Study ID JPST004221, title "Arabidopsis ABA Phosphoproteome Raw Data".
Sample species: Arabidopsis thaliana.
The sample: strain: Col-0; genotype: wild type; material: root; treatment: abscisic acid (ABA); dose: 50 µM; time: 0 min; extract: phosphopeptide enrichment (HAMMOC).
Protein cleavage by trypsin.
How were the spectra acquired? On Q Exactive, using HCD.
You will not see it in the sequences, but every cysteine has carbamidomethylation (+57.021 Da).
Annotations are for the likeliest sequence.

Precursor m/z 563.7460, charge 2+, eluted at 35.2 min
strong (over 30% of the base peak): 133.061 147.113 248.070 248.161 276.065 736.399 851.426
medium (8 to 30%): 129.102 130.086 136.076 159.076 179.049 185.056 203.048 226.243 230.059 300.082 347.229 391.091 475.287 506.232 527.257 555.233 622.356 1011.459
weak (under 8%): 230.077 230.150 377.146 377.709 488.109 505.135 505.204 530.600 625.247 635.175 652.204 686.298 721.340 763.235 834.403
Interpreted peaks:
m/z 147.113: y1
m/z 248.161: y2
m/z 347.229: y3
m/z 475.287: y4
m/z 622.356: y5
m/z 736.399: y6
m/z 851.426: y7
m/z 1011.459: y8
m/z 506.232: y8^2
m/z 276.065: b2
m/z 391.091: b3
m/z 505.135: b4
m/z 652.204: b5
m/z 129.102: y1-H2O
m/z 130.086: y1-NH3
m/z 230.150: y2-H2O
m/z 834.403: y7-NH3
m/z 488.109: b4-NH3
m/z 635.175: b5-NH3
m/z 763.235: b6-NH3
m/z 248.070: a2
m/z 555.233: prec-NH3^2
m/z 230.077: internal DN
m/z 377.146: internal DNF
m/z 505.204: internal DNFQ
Candidate: N(deam)CDNFQVTK
Conf.: high
Modifications: deamidation on N1 | Precursor error: +1.2 ppm | Cleavages seen: 8 of 8 | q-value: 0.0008 | Neutral mass: 1125.477 Da | Order not fixed by the main ion series: none